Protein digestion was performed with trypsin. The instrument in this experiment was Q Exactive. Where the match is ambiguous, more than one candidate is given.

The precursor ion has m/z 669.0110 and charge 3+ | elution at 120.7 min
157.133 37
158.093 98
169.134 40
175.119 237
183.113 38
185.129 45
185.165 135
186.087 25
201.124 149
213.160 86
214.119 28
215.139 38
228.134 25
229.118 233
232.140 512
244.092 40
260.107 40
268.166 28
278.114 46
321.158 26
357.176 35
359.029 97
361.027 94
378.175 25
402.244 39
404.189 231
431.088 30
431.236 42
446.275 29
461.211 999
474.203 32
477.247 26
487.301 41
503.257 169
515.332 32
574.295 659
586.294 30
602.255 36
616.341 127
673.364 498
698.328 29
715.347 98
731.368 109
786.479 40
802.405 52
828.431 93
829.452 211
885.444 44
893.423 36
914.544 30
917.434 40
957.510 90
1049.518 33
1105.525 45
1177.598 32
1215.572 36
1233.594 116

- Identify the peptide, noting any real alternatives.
  1) AGMVDQLIGYGAGVVLGGDGR (0.99)

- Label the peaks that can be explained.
  461.211 (y5), 574.295 (y6), 232.140 (y2), 673.364 (y7), 175.119 (y1), 404.189 (y4), 829.452 (y9), 185.165 (int(VL-CO)), 1233.594 (b13), 158.093 (y1-NH3), 715.347 (b7), 828.431 (b8), 957.510 (y11), 213.160 (int(VL)), 278.114 (int(GYG)), 1105.525 (b11), 885.444 (b9), 244.092 (int(DQ)), 260.107 (b3), 602.255 (b6), 1215.572 (b13-H2O), 357.176 (int(DQL)), 474.203 (b5), 1177.598 (y13), 228.134 (int(AGV)), 186.087 (int(GAG))